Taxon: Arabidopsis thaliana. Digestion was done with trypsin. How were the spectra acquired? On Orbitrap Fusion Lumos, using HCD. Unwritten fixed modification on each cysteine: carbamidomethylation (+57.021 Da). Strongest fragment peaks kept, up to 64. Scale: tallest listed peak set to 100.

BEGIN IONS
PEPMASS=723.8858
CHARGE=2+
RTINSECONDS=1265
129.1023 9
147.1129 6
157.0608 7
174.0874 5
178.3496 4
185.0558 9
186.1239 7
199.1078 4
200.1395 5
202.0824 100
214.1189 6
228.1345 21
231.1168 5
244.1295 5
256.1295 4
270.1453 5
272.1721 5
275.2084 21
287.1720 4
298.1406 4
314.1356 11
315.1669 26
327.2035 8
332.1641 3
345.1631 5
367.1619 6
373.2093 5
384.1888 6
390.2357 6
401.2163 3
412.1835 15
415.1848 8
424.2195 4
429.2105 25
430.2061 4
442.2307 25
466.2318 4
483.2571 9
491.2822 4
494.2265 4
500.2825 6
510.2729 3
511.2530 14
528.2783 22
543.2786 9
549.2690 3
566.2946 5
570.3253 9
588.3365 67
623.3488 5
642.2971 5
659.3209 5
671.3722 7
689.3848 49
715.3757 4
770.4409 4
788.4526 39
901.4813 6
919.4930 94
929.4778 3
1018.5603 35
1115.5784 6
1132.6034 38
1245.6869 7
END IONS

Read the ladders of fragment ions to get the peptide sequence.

The precursor sits at m/z 723.8858 with charge 2+, so the neutral mass is 1445.757 Da.

y series | from C-terminus | start H2O + H+ (19.018):
y1 147.1129: +128.0951 = K
y2 275.2084: +128.0955 = K
y3 390.2357: +115.0273 = D
y4 491.2822: +101.0465 = T
y5 588.3365: +97.0543 = P
y6 689.3848: +101.0483 = T
y7 788.4526: +99.0678 = V
y8 919.4930: +131.0404 = M
y9 1018.5603: +99.0673 = V
y10 1132.6034: +114.0431 = N
y11 1245.6869: +113.0835 = L/I
Last y -> MH+ (whole peptide): 201.08 = maybe N + S; order not shown

Here is the b series, read from the N-terminus and starting from a proton (1.007):
b2 202.0824: +201.0751 = maybe N + S; order not shown
b3 315.1669: +113.0845 = L/I
b4 429.2105: +114.0436 = N
b5 528.2783: +99.0678 = V
b6 659.3209: +131.0426 = M

Partial sequence: [201.0751 Da]LNVMVTPTDKK. Any L could be I.

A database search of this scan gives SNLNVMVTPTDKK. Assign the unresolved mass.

The gap of 201.0751 is SN, calculated 201.075.
The whole peptide comes to 1445.755 Da, against 1445.757 measured.

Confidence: 99%
Explained peaks: {"129.1023": "y1-18", "147.1129": "y1", "174.0874": "a2", "185.0558": "b2-17", "186.1239": "internal NV-28", "199.1078": "internal TP", "200.1395": "internal NL-28", "202.0824": "b2", "214.1189": "internal NV", "228.1345": "internal NL", "231.1168": "internal VM", "244.1295": "internal DK", "275.2084": "y2", "287.1720": "a3", "298.1406": "b3-17", "314.1356": "internal PTD", "315.1669": "b3", "327.2035": "internal LNV", "332.1641": "internal MVT", "373.2093": "y3-17", "390.2357": "y3", "401.2163": "a4", "412.1835": "b4-17", "415.1848": "internal TPTD", "429.2105": "b4", "442.2307": "internal PTDK", "491.2822": "y4", "500.2825": "a5", "510.2729": "b5-18", "511.2530": "b5-17", "528.2783": "b5", "570.3253": "y5-18", "588.3365": "y5", "623.3488": "y11^2", "642.2971": "b6-17", "659.3209": "b6", "671.3722": "y6-18", "689.3848": "y6", "715.3757": "p-17^2", "770.4409": "y7-18", "788.4526": "y7", "901.4813": "y8-18", "919.4930": "y8", "1018.5603": "y9", "1115.5784": "y10-17", "1132.6034": "y10", "1245.6869": "y11"}